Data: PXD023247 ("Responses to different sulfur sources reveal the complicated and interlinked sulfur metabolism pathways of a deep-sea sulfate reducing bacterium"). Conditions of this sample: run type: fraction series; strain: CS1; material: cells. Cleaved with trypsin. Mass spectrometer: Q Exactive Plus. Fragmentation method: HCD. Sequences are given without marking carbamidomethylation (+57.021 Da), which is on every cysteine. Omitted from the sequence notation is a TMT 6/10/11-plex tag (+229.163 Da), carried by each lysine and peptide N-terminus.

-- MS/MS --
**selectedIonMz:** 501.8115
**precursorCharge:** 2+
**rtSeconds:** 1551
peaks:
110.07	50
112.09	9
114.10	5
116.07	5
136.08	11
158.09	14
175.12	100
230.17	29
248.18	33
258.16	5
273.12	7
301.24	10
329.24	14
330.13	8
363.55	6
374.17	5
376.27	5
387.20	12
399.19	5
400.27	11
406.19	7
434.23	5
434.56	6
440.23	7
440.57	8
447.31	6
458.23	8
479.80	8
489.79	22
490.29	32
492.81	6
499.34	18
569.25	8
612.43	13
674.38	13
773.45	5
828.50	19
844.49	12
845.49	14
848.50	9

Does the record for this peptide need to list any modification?
Negative.

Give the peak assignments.
y1 = 175.12, y6 = 674.38, b1 = 329.24, b2 = 400.27, b3 = 499.34, b4 = 612.43, b6 = 828.50, y1-NH3 = 158.09, y2-NH3 = 273.12, y3-NH3 = 374.17, a1 = 301.24, precursor-H2O^2 = 492.81, imm(R-NH3) = 112.09, whole tag = 230.17

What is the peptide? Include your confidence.
1. VAVLTDR: almost certain, 99%